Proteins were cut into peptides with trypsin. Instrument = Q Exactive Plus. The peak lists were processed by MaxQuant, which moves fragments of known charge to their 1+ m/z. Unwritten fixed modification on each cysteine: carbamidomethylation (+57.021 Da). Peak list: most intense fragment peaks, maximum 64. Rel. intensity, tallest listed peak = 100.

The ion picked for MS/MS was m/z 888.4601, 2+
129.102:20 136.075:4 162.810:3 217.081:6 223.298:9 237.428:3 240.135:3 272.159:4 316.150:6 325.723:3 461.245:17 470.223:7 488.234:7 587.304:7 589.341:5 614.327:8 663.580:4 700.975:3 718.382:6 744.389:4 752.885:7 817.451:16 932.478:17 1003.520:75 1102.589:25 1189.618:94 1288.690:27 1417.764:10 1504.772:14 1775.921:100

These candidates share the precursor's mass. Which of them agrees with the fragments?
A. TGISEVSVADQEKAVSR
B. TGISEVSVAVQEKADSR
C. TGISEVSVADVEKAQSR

Option: C; peptide: TGISEVSVADVEKAQSR.

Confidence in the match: very strong
Explained peaks: 217.081 [internal SE]; 272.159 [b3]; 316.150 [internal SEV]; 461.245 [y4]; 470.223 [b5-H2O]; 488.234 [b5]; 587.304 [b6]; 589.341 [y5]; 718.382 [y6]; 752.885 [y14++]; 817.451 [y7]; 932.478 [y8]; 1003.520 [y9]; 1102.589 [y10]; 1189.618 [y11]; 1288.690 [y12]; 1504.772 [y14]; 1775.921 [prec]